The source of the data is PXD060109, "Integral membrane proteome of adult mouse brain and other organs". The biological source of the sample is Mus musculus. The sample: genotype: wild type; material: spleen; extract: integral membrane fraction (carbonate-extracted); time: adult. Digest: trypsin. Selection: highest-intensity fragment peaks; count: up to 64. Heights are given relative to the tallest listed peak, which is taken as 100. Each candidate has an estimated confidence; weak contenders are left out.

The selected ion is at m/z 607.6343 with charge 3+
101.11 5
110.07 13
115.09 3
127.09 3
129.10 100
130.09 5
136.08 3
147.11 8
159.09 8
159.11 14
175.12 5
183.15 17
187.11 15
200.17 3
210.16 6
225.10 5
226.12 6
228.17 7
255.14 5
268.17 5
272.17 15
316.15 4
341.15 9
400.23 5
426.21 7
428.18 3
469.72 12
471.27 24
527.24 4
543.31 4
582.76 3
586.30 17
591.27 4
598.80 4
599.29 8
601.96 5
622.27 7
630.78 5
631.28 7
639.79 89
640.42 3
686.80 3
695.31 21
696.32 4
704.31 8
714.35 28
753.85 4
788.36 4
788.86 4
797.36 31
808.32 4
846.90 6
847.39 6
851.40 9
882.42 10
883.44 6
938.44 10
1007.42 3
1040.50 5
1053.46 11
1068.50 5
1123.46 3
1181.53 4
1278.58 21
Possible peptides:
- KVSVEPQDSHQDAQPR, probability 99%
Elemental formula: C75H121N25O28; Theoretical neutral mass: 1819.8813 Da; Error: -0.1 ppm; Matched intensity: 68%; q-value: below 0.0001; From protein: Solute carrier organic anion transporter family member 2B1 (Slco2b1, Q8BXB6); Observed mass: 1819.881 Da; Order not shown by the fragments: none
Assigned peaks:
101.11 a1
110.07 H immonium
159.11 int(VS-28)
175.12 y1
187.11 int(VS)
200.17 a2
210.16 b2-18
225.10 int(SH)
226.12 int(PQ)
228.17 b2
255.14 y2-17
272.17 y2
316.15 int(SVE)
341.15 int(PQD)
400.23 y3
426.21 y7(2+)
428.18 int(PQDS)
469.72 y8(2+)
471.27 y4
527.24 y9(2+)
543.31 b5
582.76 y10-17(2+)
586.30 y5
591.27 y10(2+)
601.96 precursor-17(3+)
630.78 y11-18(2+)
631.28 y11-17(2+)
639.79 y11(2+)
695.31 y12-18(2+)
704.31 y12(2+)
714.35 y6
753.85 y13(2+)
788.36 y14-18(2+)
788.86 y14-17(2+)
797.36 y14(2+)
846.90 y15(2+)
851.40 y7
938.44 y8
1053.46 y9
1181.53 y10
1278.58 y11